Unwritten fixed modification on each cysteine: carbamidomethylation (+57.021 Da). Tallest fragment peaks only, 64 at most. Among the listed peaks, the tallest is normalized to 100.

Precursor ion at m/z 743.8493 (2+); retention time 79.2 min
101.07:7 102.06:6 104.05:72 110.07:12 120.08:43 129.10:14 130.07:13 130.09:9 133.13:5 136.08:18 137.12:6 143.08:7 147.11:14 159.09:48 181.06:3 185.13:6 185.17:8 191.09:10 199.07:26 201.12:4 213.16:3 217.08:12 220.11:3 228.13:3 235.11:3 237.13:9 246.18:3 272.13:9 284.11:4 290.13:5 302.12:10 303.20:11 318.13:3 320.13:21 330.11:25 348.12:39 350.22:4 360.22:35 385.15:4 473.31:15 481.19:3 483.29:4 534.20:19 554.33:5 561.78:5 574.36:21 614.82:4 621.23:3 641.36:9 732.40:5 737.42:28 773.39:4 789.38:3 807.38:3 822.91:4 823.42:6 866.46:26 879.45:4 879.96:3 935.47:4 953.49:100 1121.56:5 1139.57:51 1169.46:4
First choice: [Acetyl]-SSMWSEYTIGGVK
How sure: confident, 99%
PTMs: acetylation on the N-terminus; Molecular formula: C66H99N15O22S; Precursor mass error: +2.1 ppm; Explained intensity: 73%; Source protein: Fanconi anemia group J protein (BRIP1, Q9BX63); Protein's organism: Homo sapiens; Neutral mass: 1485.684 Da
Annotated peaks:
953.49 → y9
104.05 → imm(M)
1139.57 → y10
159.09 → imm(W)
348.12 → b3
360.22 → y4
737.42 → y7
199.07 → b2-H2O
866.46 → y8
330.11 → b3-H2O
574.36 → y6
320.13 → a3
534.20 → b4
136.08 → imm(Y)
473.31 → y5
147.11 → y1
129.10 → y1-H2O
217.08 → b2
303.20 → y3
130.09 → y1-NH3
102.06 → a1
1121.56 → y10-H2O
561.78 → y10-NH3²⁺
290.13 → MW-CO internal
246.18 → y2
228.13 → IGG internal
621.23 → b5
318.13 → MW internal
481.19 → SEYT internal

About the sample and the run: The sample material stems from Homo sapiens. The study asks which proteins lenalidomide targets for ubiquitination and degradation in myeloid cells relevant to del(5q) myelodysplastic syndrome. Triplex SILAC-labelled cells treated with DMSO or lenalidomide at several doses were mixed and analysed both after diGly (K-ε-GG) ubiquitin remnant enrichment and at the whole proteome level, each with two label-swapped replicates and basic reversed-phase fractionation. Sample conditions: extract: whole proteome; method: triplex SILAC (light/medium/heavy), basic reversed-phase fractionation, Q Exactive; silac mix: light DMSO, medium lenalidomide 1 uM, heavy lenalidomide 10 uM; fraction: 11. The proteins underwent trypsin digestion. Tandem mass spectra were obtained by HCD.